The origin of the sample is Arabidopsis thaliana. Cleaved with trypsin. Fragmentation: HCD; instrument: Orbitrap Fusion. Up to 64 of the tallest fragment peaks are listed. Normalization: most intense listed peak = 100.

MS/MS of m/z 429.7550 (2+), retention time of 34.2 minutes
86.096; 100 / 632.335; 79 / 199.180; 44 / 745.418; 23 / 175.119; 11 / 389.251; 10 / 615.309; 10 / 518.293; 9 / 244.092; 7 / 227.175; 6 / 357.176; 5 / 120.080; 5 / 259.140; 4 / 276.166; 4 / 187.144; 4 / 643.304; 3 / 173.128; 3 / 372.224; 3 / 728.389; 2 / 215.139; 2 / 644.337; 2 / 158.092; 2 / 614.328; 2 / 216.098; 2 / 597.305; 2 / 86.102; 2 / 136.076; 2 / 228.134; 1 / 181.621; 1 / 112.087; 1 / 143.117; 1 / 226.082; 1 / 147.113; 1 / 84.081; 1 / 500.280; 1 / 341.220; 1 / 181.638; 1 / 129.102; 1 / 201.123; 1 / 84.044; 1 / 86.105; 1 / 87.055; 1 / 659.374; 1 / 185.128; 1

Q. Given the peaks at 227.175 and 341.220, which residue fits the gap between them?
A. Spacing 114.045 -> asparagine (N), residue mass 114.043.

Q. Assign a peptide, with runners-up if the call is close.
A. IINELTR - 99%

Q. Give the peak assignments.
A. immonium E-H2O = 84.044; immonium L/I = 86.096; immonium N = 87.055; immonium R-NH3 = 112.087; y1-NH3 = 158.092; y1 = 175.119; LT-CO internal = 187.144; a2 = 199.180; LT internal = 215.139; NE-CO internal = 216.098; NE-H2O internal = 226.082; b2 = 227.175; IN internal = 228.134; NE internal = 244.092; y2-NH3 = 259.140; y2 = 276.166; b3 = 341.220; INE internal = 357.176; y3-NH3 = 372.224; y3 = 389.251; y4-H2O = 500.280; y4 = 518.293; y5-H2O = 614.328; y5-NH3 = 615.309; y5 = 632.335; y6-NH3 = 728.389; y6 = 745.418